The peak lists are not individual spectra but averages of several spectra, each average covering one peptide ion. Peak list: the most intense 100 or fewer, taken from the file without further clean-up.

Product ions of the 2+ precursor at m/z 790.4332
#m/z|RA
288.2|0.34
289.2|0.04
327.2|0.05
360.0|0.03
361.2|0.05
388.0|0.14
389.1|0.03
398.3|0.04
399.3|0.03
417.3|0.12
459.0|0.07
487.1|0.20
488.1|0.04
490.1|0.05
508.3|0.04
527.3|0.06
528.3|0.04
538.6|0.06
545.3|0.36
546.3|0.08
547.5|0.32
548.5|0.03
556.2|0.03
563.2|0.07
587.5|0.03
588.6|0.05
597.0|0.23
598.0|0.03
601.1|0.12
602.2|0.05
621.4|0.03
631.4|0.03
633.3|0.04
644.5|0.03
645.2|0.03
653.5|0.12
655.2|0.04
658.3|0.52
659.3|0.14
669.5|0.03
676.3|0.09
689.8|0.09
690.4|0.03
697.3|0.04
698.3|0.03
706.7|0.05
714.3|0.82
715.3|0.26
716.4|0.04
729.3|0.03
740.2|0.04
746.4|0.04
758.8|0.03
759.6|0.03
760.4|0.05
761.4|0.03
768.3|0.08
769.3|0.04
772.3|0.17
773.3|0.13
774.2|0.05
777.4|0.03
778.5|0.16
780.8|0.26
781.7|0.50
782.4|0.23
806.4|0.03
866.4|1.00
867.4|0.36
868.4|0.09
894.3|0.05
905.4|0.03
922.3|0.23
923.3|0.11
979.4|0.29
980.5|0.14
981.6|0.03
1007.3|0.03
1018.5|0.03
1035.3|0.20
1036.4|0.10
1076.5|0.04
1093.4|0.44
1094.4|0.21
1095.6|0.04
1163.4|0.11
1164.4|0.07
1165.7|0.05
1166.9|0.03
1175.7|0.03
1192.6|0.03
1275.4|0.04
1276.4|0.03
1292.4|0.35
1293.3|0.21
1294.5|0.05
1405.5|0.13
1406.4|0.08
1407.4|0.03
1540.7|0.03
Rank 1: Q(pyro)YLVNLAHLQEIR [99%]
Mods: cyclisation to pyroglutamate on Q1; Theoretical neutral mass: 1578.8518 Da; Explained intensity: 75%; Bond coverage: 10 of 12; Protein match: Transcriptional regulatory protein BtsR (btsR, P0AFT5); Species: Escherichia coli; Stretches of unproven order: Q1-Y2, A7-H8
Fragment annotation: 288.2 (y(2)) | 360.0 (a(3)) | 388.0 (b(3)) | 389.1 (b(3) 13C) | 417.3 (y(3)) | 487.1 (b(4)) | 488.1 (b(4) 13C) | 545.3 (y(4)) | 546.3 (y(4) 13C) | 547.5 (y(9) 2+) | 597.0 (y(10) 2+) | 601.1 (b(5)) | 602.2 (b(5) 13C) | 653.5 (y(11) 2+) | 658.3 (y(5)) | 659.3 (y(5) 13C) | 697.3 (b(6)-NH3) | 714.3 (b(6)) | 715.3 (b(6) 13C) | 768.3 (b(7)-NH3) | 769.3 (b(7)-NH3 13C) | 777.4 (y(6)-H2O) | 781.7 (parent-H2O 2+) | 866.4 (y(7)) | 867.4 (y(7) 13C) | 894.3 (a(8)) | 905.4 (b(8)-NH3) | 922.3 (b(8)) | 923.3 (b(8) 13C) | 979.4 (y(8)) | 980.5 (y(8) 13C) | 1018.5 (b(9)-NH3) | 1035.3 (b(9)) | 1036.4 (b(9) 13C) | 1076.5 (y(9)-NH3) | 1093.4 (y(9)) | 1094.4 (y(9) 13C) | 1163.4 (b(10)) | 1164.4 (b(10) 13C) | 1192.6 (y(10)) | 1275.4 (b(11)-NH3) | 1276.4 (b(11)-NH3 13C) | 1292.4 (b(11)) | 1293.3 (b(11) 13C) | 1405.5 (b(12)) | 1406.4 (b(12) 13C)

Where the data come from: The analysed material came from Escherichia coli. Fragmentation method: CID. Fragment m/z values are accurate only to about 0.5.